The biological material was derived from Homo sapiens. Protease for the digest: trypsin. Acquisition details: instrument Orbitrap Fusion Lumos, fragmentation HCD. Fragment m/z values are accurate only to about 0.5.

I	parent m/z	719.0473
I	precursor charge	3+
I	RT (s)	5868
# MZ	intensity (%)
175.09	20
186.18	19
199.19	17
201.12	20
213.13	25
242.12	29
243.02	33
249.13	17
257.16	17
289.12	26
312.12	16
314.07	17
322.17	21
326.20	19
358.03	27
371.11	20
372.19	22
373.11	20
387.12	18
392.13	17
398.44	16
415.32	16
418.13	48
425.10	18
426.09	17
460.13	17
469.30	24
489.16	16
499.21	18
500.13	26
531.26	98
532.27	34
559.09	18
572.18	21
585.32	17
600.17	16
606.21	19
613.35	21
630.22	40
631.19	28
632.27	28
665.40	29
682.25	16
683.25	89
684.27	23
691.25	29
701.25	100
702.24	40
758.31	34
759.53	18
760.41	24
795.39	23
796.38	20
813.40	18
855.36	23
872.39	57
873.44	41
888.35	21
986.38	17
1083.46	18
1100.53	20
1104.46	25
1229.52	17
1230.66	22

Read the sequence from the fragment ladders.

The precursor sits at m/z 719.0473 with charge 3+, so the neutral mass is 2154.120 Da.

y fragments, read from the C-terminus, starting with one water and one proton (19.018):
y1 175.09: +156.07 = R
y2 289.12: +114.03 = N
y3 418.13: +129.01 = E
y4 531.26: +113.13 = L/I
y5 630.22: +98.96 = V
y6 758.31: +128.09 = K/Q
y7 872.39: +114.08 = N
y9 1100.53: +228.14 = maybe D + L/I, or E + V, or M + P, or N + N; order not shown
y10 1229.52: +128.99 = E
From the last y ion up to MH+: 925.61 = an unresolved gap

b-ion ladder, read starting at the N-terminus, from a single proton (1.007):
b2 242.12: +241.11 = maybe K/Q + L/I; order not shown
b3 371.11: +128.99 = E
b4 500.13: +129.02 = E
b5 613.35: +113.22 = L/I
b7 813.40: +200.05 = maybe A + E, or L/I + S, or T + V; order not shown

From b 813.40, y 1229.52 and the neutral mass: 113.21 = L/I

From these steps alone: {241.11}EEL{200.05}LE{228.14}N(K/Q)VLENR. Any L could be I.

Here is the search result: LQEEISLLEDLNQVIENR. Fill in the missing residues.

The gap of 241.11 is LQ, calculated 241.143.
The gap of 200.05 is SL, calculated 200.116.
The gap of 228.14 is DL, calculated 228.111.
Total: 2154.117 Da calculated, 2154.120 Da from the precursor.

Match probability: 0.99
Interpreted peaks: y1 (175.09), b2 (242.12), y2 (289.12), b3 (371.11), y3 (418.13), b4 (500.13), y4 (531.26), y4 M+1 (532.27), b5 (613.35), y5 (630.22), b6-18 (682.25), b6-17 (683.25), b6-17 M+1 (684.27), y6 (758.31), b7-18 (795.39), b7 (813.40), y7-17 (855.36), y7 (872.39), y7 M+1 (873.44), y9-17 (1083.46), y9 (1100.53), y10 (1229.52)